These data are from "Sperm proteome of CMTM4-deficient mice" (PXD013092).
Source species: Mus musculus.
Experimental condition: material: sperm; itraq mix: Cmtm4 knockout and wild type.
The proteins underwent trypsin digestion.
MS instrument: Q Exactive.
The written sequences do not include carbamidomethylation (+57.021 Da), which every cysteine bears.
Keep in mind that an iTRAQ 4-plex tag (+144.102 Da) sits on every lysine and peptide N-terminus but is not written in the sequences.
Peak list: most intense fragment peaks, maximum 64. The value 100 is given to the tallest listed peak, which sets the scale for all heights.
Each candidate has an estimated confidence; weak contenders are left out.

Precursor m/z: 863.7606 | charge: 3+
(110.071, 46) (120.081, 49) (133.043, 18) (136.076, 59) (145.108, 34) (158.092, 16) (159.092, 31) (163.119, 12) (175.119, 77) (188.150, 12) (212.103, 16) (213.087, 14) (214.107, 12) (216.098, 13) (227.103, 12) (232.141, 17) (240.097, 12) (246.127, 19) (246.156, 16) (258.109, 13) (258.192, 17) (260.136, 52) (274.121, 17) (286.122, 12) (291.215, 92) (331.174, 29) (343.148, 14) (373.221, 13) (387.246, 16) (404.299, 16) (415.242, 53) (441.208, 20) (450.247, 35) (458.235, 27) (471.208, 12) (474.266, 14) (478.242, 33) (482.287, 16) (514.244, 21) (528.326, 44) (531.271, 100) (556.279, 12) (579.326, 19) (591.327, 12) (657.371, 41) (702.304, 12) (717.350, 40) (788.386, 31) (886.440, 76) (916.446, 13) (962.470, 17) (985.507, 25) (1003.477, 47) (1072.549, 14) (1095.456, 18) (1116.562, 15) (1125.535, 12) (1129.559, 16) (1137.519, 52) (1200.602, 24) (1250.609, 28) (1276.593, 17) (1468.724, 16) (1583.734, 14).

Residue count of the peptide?
Peptide length = 24 residues.

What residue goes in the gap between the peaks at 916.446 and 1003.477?
The spacing comes out at 87.031. That corresponds to serine (S), residue mass 87.032.

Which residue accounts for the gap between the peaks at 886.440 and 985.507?
The separation is 99.067, consistent with valine (V) at residue mass 99.068.

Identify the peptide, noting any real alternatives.
#1 GNVLEGGDVSGALCISQAWPGMAR (confidence 99%)

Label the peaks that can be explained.
immonium C(cam) = 133.043, whole tag = 145.108, y1-NH3 = 158.092, immonium W = 159.092, y1 = 175.119, int. SQ = 216.098, int. LC-CO = 246.127, y2 = 246.156, int. LC = 274.121, int. PGM = 286.122, a3 = 387.246, b3 = 415.242, y5-NH3 = 514.244, b4 = 528.326, y5 = 531.271, b5 = 657.371, y6 = 717.350, y7 = 788.386, b8 = 886.440, y8 = 916.446, b9 = 985.507, y9 = 1003.477, b10 = 1072.549, y10 = 1116.562, b11 = 1129.559, b12 = 1200.602, y11 = 1276.593

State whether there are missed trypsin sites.
None present.

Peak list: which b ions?
b3, b4, b5, b8, b9, b10, b11 and b12.

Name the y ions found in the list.
y1, y2, y5, y6, y7, y8, y9, y10 and y11.

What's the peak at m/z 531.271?
The peak at m/z 531.271 comes from y5, that is, the last 5 residues (PGMAR), charge 1+.